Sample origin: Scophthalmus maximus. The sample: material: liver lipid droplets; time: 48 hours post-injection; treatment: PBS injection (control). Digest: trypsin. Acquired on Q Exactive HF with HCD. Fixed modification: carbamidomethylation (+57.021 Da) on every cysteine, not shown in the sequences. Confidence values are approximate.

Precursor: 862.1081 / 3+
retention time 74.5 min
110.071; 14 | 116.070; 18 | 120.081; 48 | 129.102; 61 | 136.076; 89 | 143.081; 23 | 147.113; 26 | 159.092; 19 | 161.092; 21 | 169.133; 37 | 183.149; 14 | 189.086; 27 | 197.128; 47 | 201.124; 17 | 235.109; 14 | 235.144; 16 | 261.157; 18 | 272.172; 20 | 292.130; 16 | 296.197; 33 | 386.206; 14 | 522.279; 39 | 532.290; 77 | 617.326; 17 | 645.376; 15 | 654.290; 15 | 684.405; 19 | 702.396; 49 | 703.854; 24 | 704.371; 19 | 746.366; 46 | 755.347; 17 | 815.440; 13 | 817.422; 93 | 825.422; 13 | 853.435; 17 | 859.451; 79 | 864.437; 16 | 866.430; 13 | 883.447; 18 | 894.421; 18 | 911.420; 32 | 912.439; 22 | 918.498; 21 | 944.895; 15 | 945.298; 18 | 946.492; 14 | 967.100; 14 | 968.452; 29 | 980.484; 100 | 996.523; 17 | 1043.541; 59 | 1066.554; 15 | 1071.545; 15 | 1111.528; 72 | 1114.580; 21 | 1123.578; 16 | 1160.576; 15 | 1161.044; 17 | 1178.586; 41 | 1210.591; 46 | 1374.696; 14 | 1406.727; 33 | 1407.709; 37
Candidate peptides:
- AYYQQTGVGPLPVVMYN[+0.9840]GIPYPR	strong
Modified residues: deamidation on N17; Molecular formula: C121H178N28O33S; Calculated monoisotopic mass: 2583.2832 Da; Precursor error: +7.5 ppm; Share of listed intensity explained: 50%; Bonds covered: 14 of 22; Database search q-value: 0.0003; Neutral mass: 2583.302 Da
Matched peaks: y2 (272.172) | y4 (532.290) | y5 (645.376) | y6 (702.396) | y7 (817.422) | y8 (980.484) | y9 (1111.528) | y10 (1210.591) | y12 (1406.727) | y12(2+) (703.854) | b2 (235.109) | b5 (654.290) | b6 (755.347) | b8 (911.420) | b9 (968.452) | b11 (1178.586) | b13 (1374.696) | b11-H2O (1160.576) | internal-PV-CO (169.133) | internal-PV (197.128) | internal-YQ (292.130) | internal-PVV (296.197) | internal-QTGV (386.206) | Y immonium (136.076)